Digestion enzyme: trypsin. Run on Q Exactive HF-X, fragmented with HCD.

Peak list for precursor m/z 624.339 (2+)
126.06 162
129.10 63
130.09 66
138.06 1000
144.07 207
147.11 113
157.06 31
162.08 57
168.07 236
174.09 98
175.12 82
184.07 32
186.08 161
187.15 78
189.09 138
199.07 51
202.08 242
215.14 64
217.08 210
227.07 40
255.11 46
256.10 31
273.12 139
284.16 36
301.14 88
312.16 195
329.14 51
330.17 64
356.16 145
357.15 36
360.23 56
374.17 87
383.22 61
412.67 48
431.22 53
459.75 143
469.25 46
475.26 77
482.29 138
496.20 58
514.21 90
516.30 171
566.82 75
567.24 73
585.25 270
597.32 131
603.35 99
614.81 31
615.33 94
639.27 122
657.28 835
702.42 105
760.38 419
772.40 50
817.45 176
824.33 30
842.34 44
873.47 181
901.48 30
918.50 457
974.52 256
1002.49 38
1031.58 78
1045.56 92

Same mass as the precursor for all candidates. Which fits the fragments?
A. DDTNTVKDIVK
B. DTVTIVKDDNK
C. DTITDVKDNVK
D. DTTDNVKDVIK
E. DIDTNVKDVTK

Option C, DTITDVKDNVK. Matched fragment ions of the b and y series: 3 for A, 5 for B, 15 for C, 5 for D and 2 for E.

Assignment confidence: 0.99
Interpreted peaks: y1-18 (129.10), y1-17 (130.09), y1 (147.11), a2 (189.09), b2-18 (199.07), b2 (217.08), b3-18 (312.16), b3 (330.17), y3 (360.23), b4 (431.22), y8^2 (459.75), y4 (475.26), y9^2 (516.30), y10^2 (566.82), y5 (603.35), prec-18^2 (615.33), y6 (702.42), y7 (817.45), y8-17 (901.48), y8 (918.50), b9 (1002.49), y9 (1031.58)
Probably co-isolated: NSATIYDVAHR [z=2] - y1 (175.12), b2 (202.08), b3 (273.12), b4 (374.17), y3 (383.22), y4 (482.29), y5 (597.32), y6 (760.38), y7 (873.47), y8 (974.52), y9 (1045.56)